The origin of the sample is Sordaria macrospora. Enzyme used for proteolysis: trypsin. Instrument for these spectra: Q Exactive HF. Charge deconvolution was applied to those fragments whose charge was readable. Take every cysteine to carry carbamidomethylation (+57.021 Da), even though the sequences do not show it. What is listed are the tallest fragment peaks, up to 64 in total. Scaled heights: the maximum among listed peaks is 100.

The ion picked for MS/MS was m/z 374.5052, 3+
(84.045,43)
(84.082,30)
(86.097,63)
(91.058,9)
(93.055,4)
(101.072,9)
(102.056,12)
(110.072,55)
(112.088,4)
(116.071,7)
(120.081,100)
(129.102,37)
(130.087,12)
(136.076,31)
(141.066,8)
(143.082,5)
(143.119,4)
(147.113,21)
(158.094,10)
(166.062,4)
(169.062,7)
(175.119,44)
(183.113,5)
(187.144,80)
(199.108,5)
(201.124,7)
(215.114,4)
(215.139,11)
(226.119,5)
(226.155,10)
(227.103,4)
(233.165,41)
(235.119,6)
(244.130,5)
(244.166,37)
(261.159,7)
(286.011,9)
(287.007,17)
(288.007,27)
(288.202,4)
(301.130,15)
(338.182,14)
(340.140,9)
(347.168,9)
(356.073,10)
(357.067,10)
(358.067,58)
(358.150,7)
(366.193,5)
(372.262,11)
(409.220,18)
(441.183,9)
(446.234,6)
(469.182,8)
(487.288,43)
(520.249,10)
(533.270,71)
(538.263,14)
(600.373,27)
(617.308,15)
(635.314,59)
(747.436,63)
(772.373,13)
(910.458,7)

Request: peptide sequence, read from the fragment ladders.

With m/z 374.5052 and charge 3+, the precursor has a neutral mass of 1120.494 Da.

y ladder (C-terminus first), start = water + proton (19.018):
y1 175.119: +156.101 = R
y2 338.182: +163.063 = Y
y3 409.220: +71.038 = A
y4 538.263: +129.043 = E
y5 635.314: +97.051 = P
y6 772.373: +137.059 = H
The gap from the last y ion to the whole peptide (MH+) is 349.13, which corresponds to a gap that may be W + Y (this step gives no order)

These steps get as far as <gap 349.13>HPEAYR, leaving the gaps open.

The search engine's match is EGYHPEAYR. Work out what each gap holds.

- EGY: calculated 349.127, observed 349.13
Peptide mass: 1120.494 Da (calculated).

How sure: 99%
Fragment matches:
imm. E-H2O 84.045
a1 102.056
imm. H 110.072
imm. R-NH3 112.088
imm. Y 136.076
y1-NH3 158.094
b2-H2O 169.062
y1 175.119
y2 338.182
int. GYH 358.150
y3 409.220
b4-H2O 469.182
y4-H2O 520.249
y4 538.263
y5-H2O 617.308
y5 635.314
y6 772.373